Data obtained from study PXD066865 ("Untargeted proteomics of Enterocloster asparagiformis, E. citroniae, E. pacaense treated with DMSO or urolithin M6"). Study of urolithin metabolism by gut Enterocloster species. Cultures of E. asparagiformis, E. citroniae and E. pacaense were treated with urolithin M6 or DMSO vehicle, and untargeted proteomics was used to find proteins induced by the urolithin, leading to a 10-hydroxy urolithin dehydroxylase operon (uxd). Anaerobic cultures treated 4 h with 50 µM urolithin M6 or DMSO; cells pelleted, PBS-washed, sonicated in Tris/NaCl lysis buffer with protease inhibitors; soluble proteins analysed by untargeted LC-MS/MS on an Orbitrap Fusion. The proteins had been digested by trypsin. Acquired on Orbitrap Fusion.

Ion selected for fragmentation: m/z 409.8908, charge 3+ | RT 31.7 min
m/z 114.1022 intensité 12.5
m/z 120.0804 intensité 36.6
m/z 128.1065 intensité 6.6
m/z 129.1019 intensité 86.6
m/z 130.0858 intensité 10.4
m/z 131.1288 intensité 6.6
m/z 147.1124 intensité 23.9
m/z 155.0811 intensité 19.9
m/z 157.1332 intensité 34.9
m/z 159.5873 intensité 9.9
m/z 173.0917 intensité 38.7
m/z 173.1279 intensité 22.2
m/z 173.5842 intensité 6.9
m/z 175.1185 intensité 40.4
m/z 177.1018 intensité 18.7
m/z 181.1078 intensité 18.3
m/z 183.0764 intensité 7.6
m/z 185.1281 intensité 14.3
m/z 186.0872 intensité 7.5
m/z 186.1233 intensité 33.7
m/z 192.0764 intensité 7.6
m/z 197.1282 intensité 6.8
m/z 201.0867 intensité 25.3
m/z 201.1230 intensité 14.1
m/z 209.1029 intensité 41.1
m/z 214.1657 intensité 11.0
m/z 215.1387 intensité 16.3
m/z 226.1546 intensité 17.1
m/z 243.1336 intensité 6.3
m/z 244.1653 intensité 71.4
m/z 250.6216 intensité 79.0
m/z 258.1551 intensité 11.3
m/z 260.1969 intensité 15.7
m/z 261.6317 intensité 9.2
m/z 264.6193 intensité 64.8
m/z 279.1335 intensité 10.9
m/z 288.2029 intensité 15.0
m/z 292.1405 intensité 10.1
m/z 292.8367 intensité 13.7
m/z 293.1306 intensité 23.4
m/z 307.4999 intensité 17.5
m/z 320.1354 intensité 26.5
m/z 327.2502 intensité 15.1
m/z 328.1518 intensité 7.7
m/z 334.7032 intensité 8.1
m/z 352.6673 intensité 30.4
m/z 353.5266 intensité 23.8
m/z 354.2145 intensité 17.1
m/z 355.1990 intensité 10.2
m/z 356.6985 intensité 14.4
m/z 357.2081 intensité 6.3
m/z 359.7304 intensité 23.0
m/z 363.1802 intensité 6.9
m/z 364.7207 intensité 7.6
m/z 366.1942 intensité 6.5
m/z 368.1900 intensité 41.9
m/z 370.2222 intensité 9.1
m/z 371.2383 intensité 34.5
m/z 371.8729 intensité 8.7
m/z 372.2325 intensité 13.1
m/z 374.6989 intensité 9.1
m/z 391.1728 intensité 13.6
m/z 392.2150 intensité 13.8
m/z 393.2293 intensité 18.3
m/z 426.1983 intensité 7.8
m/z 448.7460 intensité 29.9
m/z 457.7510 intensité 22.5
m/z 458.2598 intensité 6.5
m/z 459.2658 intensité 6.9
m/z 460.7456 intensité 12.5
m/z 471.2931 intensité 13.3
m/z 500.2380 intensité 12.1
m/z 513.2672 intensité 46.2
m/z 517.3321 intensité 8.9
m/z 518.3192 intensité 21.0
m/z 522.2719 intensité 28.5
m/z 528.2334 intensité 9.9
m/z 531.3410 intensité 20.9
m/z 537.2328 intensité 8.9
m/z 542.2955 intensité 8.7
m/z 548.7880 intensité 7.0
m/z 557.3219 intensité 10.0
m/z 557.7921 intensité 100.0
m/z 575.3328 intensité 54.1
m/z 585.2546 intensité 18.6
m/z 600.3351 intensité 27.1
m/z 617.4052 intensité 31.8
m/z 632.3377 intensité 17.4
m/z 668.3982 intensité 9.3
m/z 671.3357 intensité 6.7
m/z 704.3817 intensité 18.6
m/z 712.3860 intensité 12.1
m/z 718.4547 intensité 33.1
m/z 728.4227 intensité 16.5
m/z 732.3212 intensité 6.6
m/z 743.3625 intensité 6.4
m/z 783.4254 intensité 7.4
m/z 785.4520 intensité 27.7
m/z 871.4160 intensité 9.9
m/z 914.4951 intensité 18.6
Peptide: LAEEGKEVQPK (near certain, 99%)
Mods: none
Formula: C53H90N14O19
Mass error: -0.1 ppm
Bonds covered: 9 of 10
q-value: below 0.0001
Measured neutral mass: 1226.651 Da
Stretches of unproven order: V8-Q9
Fragment ions: y1-H2O 129.1019, y1-NH3 130.0858, y1 147.1124, a2 157.1332, b2 185.1281, y2-H2O 226.1546, y2 244.1653, y3-H2O 354.2145, y3-NH3 355.1990, y6²⁺ 364.7207, y7²⁺ 393.2293, y8-H2O²⁺ 448.7460, y8²⁺ 457.7510, y4 471.2931, b5 500.2380, y9-H2O²⁺ 513.2672, y9²⁺ 522.2719, y10-H2O²⁺ 548.7880, y10²⁺ 557.7921, y5 600.3351, y7 785.4520, y8 914.4951